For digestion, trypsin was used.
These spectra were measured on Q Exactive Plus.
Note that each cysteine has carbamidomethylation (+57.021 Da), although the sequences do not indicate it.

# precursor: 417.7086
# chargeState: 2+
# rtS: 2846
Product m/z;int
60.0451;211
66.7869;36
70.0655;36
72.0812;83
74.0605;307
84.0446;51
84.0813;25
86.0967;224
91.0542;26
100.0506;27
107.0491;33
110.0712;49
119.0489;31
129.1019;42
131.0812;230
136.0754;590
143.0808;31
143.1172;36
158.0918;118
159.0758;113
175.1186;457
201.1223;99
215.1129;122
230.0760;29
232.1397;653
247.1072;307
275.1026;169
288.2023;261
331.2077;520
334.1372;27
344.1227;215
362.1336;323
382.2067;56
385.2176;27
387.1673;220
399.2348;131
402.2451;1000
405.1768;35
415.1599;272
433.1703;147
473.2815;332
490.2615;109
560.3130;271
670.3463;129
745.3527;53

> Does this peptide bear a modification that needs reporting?
Yes, it is modified: cyclisation to pyroglutamate on the N-terminus.

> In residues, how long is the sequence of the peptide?
Residues: 8.

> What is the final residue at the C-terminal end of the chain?
That is arginine (R).

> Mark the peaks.
175.1186 y(1) +R; 232.1397 y(2) +G; 331.2077 y(3) +V; 402.2451 y(4) +A; 473.2815 y(5) +A; 560.3130 y(6) +S; 275.1026 b(2) +(pyro)-QY; 362.1336 b(3) +S; 433.1703 b(4) +A; 158.0918 y(1)-NH3; 215.1129 y(2)-NH3; 385.2176 y(4)-NH3; 344.1227 b(3)-H2O; 415.1599 b(4)-H2O; 84.0446 a(1); 247.1072 a(2); 334.1372 a(3); 405.1768 a(4); 131.0812 int(SA-CO); 143.0808 int(AA); 159.0758 int(SA); 60.0451 Imm-S; 72.0812 Imm-V; 136.0754 Imm-Y

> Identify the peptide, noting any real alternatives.
(pyro)-QYSAAVGR - 0.99

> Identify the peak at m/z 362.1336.
Ion: b(3). m/z: 362.1336. Corresponds to the first 3 residues (QYS), charge 1+.

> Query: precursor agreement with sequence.
Calc. m/z 417.7089, error -0.6 ppm.

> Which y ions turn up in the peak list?
y1, y2, y3, y4, y5 and y6.

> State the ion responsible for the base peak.
What appears at m/z 402.2451 is y(4), namely the last 4 residues (AVGR), charge 1+.